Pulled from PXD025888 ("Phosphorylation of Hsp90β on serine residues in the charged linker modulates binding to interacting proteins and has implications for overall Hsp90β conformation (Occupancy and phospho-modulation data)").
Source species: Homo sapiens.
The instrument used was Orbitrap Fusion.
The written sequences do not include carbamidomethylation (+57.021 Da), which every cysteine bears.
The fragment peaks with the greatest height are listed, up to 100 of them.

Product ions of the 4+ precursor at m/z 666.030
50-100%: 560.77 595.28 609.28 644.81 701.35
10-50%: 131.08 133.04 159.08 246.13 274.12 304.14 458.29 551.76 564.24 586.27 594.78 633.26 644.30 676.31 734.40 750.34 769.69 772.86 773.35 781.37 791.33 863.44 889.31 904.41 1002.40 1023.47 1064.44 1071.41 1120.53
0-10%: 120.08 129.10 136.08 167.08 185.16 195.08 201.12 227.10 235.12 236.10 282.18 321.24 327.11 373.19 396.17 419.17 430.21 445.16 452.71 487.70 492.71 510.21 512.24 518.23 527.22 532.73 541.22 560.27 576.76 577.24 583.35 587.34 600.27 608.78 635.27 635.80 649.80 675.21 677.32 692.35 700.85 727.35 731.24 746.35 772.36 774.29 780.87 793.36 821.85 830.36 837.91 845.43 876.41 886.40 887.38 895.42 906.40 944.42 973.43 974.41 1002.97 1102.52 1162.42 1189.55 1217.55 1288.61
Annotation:
y2 321.24
y3 458.29
y4 587.34
y5 734.40
y6 863.44
y7 1023.47
y7^2 512.24
y8 1120.53
y8^2 560.77
y11^2 750.34
y12^2 830.36
y14^2 944.42
b2 159.08
b6 675.21
b8 889.31
b8^2 445.16
b10 1162.42
y6-H2O 845.43
y8-H2O 1102.52
y8-H2O^2 551.76
y9-H3PO4 1189.55
y9-H3PO4^2 595.28
y9-H2O^2 635.27
y10-H3PO4 1288.61
y10-H3PO4^2 644.81
y11-H3PO4^2 701.35
y12-H3PO4^2 781.37
y12-NH3^2 821.85
y13-H3PO4^2 837.91
y14-H3PO4^2 895.42
b7-H3PO4 676.31
b8-H3PO4 791.33
b8-H3PO4^2 396.17
b9-H3PO4 904.41
b9-H3PO4^2 452.71
b10-H3PO4 1064.44
b10-H3PO4^2 532.73
a2 131.08
internal-PH 235.12
internal-LC-CO 246.13
internal-LC 274.12
internal-CLV 373.19
internal-PHDVD 564.24
internal-PHDVDL 677.32
immonium F 120.08
immonium C(cam) 133.04
Candidate peptides:
- SAS(ph)PHDVDLCLVS(ph)PCEFEHR(+10)K(+8) (65%)
- S(ph)ASPHDVDLCLVS(ph)PCEFEHR(+10)K(+8) (30%)
The doubt is over which residue is modified.
From protein: Microtubule-associated protein 1S (MAP1S, Q66K74)